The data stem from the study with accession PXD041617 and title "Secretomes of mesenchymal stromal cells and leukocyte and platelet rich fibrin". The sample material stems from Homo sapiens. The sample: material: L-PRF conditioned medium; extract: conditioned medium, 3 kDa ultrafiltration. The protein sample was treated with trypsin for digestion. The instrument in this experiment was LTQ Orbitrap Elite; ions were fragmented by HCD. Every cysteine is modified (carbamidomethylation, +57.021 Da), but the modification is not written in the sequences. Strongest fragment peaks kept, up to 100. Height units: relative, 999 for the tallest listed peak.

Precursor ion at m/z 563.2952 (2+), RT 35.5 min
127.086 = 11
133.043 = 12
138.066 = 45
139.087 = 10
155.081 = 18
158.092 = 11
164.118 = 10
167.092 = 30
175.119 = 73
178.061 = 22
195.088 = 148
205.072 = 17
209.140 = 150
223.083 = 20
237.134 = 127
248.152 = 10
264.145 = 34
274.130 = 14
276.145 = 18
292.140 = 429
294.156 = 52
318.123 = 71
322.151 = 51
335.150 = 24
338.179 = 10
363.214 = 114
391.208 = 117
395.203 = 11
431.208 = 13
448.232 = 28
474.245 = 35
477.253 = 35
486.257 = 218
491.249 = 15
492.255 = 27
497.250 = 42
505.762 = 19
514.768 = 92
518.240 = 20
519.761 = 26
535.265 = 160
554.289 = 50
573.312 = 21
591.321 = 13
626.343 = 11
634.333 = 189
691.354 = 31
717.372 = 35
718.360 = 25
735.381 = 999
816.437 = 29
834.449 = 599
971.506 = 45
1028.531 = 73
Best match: PGHVTVSICR
Est. probability: 99%
Competing matches: none
Mods: only the fixed ones
Chemical formula: C47H80N16O14S
Calculated monoisotopic mass: 1124.5761 Da
Mass error: -0.2 ppm
Cleavages seen: 9 of 9
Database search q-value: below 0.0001
Protein: Alpha-2-macroglobulin (A2M, P01023)
Protein positions: 261-270
Observed mass: 1124.576 Da
Fragment assignments:
mz,ion
127.086,a_2
133.043,imm(C(cam))
155.081,b_2
158.092,y_1-NH3
167.092,internal GH-CO
175.119,y_1
195.088,internal GH
209.140,internal HV-CO
237.134,internal HV
264.145,a_3
274.130,b_3-H2O
292.140,b_3
294.156,internal GHV
318.123,y_2-NH3
335.150,y_2
338.179,internal HVT
363.214,a_4
391.208,b_4
395.203,internal GHVT
431.208,y_3-NH3
448.232,y_3
474.245,b_5-H2O
477.253,y_8-H2O++
486.257,y_8++
492.255,b_5
505.762,y_9-H2O++
514.768,y_9++
518.240,y_4-NH3
535.265,y_4
554.289,precursor-H2O++
573.312,b_6-H2O
591.321,b_6
634.333,y_5
717.372,y_6-H2O
718.360,y_6-NH3
735.381,y_6
816.437,y_7-H2O
834.449,y_7
971.506,y_8
1028.531,y_9